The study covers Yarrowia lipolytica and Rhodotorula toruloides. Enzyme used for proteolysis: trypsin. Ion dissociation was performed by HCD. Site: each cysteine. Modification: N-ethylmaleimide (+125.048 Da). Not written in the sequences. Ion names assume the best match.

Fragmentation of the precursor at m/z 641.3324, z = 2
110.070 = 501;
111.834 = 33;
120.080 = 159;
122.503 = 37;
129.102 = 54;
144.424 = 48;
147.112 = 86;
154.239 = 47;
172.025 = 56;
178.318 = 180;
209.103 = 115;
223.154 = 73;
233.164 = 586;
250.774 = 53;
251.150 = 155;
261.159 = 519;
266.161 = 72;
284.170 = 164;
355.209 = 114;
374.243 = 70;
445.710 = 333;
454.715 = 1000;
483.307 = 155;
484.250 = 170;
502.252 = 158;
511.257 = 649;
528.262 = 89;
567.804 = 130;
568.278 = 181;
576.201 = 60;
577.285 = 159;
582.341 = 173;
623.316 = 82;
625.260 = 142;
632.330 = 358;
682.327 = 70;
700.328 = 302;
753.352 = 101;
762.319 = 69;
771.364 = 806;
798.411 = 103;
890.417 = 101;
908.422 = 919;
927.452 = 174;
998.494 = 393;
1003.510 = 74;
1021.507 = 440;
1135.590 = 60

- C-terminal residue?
  K, that is, lysine.

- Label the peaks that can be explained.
  y1 +K	147.112
y2 +H	284.170
y3 +A	355.209
y4 +E	484.250
y6 +TD	700.328
y7 +A	771.364
y8 +H	908.422
y8++	454.715
y9 +I	1021.507
y9++	511.257
y10++ +I	567.804
b2 +FI	261.159
b3 +I	374.243
b5 +HA	582.341
b7 +TD	798.411
b8 +E	927.452
b9 +A	998.494
b10++ +H	568.278
y1-H2O	129.102
y2-H2O	266.161
y7-H2O	753.352
y8-H2O	890.417
y8-H2O++	445.710
y9-H2O	1003.510
y9-H2O++	502.252
a2	233.164
prec-H2O++	632.330
int. HA	209.103
int. IH-CO	223.154
int. IH	251.150
immonium H	110.070
immonium F	120.080

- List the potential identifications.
  FIIHATDEAHK [firm, 99%]

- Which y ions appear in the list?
  y1, y2, y3, y4, y6, y7, y8, y9 and y10.